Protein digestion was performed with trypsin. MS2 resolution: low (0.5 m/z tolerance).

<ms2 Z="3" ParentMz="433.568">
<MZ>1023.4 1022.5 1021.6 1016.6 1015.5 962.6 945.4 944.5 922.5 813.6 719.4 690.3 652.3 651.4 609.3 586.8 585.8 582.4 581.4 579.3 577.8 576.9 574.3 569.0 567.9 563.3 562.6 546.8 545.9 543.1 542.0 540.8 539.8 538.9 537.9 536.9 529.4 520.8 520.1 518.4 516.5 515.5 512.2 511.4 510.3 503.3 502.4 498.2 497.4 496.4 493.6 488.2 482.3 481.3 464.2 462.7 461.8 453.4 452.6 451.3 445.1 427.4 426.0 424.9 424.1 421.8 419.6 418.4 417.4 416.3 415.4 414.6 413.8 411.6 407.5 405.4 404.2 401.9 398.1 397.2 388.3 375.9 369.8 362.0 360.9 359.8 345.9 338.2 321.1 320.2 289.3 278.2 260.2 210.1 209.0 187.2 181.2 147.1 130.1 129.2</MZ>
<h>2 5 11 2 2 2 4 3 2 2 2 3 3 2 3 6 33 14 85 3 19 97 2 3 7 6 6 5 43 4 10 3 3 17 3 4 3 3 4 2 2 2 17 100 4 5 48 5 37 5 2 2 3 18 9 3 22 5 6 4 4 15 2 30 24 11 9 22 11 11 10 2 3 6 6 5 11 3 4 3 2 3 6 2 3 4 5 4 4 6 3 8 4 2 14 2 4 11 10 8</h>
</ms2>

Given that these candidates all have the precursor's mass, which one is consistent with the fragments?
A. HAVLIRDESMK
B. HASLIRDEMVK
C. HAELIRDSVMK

C. Totals of matched b and y ions: 12 for A, 9 for B and 18 for C.

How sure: near certain
Assignments: 130.1 y1-NH3; 147.1 y1; 209.0 b2; 278.2 y2; 338.2 b3; 418.4 b7++; 424.9 y7++; 451.3 b4; 461.8 b8++; 464.2 y4; 481.3 y8++; 502.4 b9-H2O++; 511.4 b9++; 545.9 y9++; 576.9 b10++; 579.3 y5; 581.4 y10++; 922.5 b8; 1021.6 b9; 1022.5 b9 isotope